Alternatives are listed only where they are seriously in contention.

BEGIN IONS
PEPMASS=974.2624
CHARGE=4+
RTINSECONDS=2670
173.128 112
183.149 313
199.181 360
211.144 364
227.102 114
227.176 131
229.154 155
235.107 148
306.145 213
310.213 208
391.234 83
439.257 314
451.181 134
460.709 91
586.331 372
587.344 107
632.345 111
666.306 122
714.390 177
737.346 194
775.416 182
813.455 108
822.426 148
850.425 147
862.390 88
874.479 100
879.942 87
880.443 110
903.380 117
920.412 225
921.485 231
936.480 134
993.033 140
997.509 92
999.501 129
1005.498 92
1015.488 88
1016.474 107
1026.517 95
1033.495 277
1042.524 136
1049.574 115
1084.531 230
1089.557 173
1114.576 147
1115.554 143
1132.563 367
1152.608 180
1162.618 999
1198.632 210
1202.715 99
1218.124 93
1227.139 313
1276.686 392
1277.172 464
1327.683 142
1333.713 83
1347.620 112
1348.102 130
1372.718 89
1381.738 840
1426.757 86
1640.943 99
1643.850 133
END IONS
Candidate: YAAISQDNGLVPIVEPEILLDGEHNIDRTFEVAKK
Probability correct: 0.90
Mods: none | Molecular formula: C174H277N45O56 | Intensity explained: 55% | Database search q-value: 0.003 | Measured neutral mass: 3893.020 Da
Peak identities:
  1162.62 y20^2
  1381.74 y24^2
  1132.56 b11
  211.14 internal PI
  199.18 internal IL-CO
  439.26 internal PIVE
  1227.14 y21^2
  183.15 internal PI-CO
  1033.50 b10
  920.41 b9
  306.15 b3
  310.21 internal LVP
  775.42 y20^3
  822.43 y14^2
  235.11 b2
  993.03 y17^2
  936.48 y16^2
  1643.85 y14
  227.18 internal IL
  903.38 b9-NH3
  1049.57 y18^2
  227.10 internal EP
  880.44 y15^2 M+1
  1016.47 b10-NH3
  1218.12 y21-H2O^2
  1005.50 a10
  1015.49 b10-H2O
  879.94 y15^2

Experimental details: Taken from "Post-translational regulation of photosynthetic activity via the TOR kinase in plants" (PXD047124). Species: Nicotiana benthamiana. The sample: material: leaf; treatment: vehicle (DMSO). The digestion used trypsin. Fragmentation: HCD; instrument: Q Exactive.